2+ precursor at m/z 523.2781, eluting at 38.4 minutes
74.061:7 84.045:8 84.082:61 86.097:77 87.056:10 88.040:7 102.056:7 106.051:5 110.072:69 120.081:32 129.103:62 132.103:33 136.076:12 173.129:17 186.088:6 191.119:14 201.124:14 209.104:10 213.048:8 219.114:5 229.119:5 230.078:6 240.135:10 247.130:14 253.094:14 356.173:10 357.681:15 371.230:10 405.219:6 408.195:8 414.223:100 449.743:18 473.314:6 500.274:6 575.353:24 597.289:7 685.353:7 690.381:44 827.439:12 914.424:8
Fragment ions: 414.223 y7++; 86.097 Imm-L/I; 110.072 Imm-H; 690.381 y6+; 132.103 y1+; 120.081 Imm-F; 575.353 y5+; 449.743 y8++; 191.119 a2+; 253.094 HD internal; 827.439 y7+; 356.173 b3+; 209.104 AH internal; 408.195 b7++; 74.061 Imm-T; 88.040 Imm-D; 405.219 y7-H2O++; 219.114 b2+
Best candidate: FAHDSTRVI (confident)
Modifications: none
Elemental formula: C46H72N14O14
Calculated mass: 1044.5352 Da
Precursor mass error: +6.1 ppm
Share of listed intensity explained: 62%
Bonds covered: 6 of 8
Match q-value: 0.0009
Source protein: Pumilio homolog 3 (PUM3, Q15397)
Neutral mass: 1044.542 Da
Stretches of unproven order: S5-R7
Another precursor seems to contribute: KELENANDL [z=2] - 247.130 y2+; 371.230 b3+; 500.274 b4+; 685.353 b6+; 914.424 b8+

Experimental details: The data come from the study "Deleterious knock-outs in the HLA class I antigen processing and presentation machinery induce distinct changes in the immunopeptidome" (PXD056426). The biological material was derived from Homo sapiens. Experimental condition: strain: HAP1; material: cultured cells; extract: HLA class I immunopeptides (W6/32 immunoprecipitation). The peptides under study were measured in the absence of a protease digestion step. Spectra from Q Exactive HF, fragmentation method HCD.